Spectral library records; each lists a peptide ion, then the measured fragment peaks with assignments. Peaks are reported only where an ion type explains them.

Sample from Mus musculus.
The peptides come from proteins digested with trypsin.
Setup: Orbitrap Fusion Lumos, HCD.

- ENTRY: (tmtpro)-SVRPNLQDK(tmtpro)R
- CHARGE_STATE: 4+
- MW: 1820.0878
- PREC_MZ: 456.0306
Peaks
(112.087, 6) (R-NH3 immonium), (158.093, 5) (y1-NH3), (175.119, 22) (y1), (212.103, 4) (int PN), (304.215, 100) (y2++), (324.212, 9) (b3++), (392.248, 15) (b1), (429.760, 10) (b5++), (477.288, 4) (y9+++), (486.302, 4) (b6++),
(491.318, 6) (b2), (539.320, 4) (y6++), (550.326, 9) (b7++), (587.848, 24) (y7++), (607.846, 64) (b8++), (630.390, 10) (b3-NH3), (657.384, 4) (y8-NH3++), (841.490, 3) (b5-NH3)
Match probability: 99%